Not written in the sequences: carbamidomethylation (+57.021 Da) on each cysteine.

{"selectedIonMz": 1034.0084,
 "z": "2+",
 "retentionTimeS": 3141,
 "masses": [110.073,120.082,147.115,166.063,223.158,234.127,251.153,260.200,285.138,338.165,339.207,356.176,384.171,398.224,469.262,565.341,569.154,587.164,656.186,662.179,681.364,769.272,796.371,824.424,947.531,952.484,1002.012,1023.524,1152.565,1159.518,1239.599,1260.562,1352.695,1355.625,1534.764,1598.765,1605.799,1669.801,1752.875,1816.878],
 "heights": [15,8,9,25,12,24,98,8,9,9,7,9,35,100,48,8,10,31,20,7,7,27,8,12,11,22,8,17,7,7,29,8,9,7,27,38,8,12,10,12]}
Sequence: IHFAPLQTFTDEEMM(ox)IK
Certainty: possible, 50%
Other candidates: IHFAPLQTFTDEEM(ox)MIK (possible, 50%)
The site of the modification is ambiguous.
Species: Homo sapiens | Measured neutral mass: 2066.002 Da
What each peak is for the leading candidate:
110.073  imm. H
120.082  imm. F
147.115  y1
223.158  a2
251.153  b2
260.200  y2
285.138  internal HF
339.207  internal PLQ
356.176  internal HFA
398.224  b3
469.262  b4
796.371  y6
1002.012  precursor-CH4SO²⁺
1159.518  y9
1260.562  y10
1534.764  y13-CH4SO
1598.765  y13
1605.799  y14-CH4SO
1669.801  y14
1752.875  y15-CH4SO
1816.878  y15

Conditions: The sample originates from Homo sapiens. Note that fragmentation was by HCD.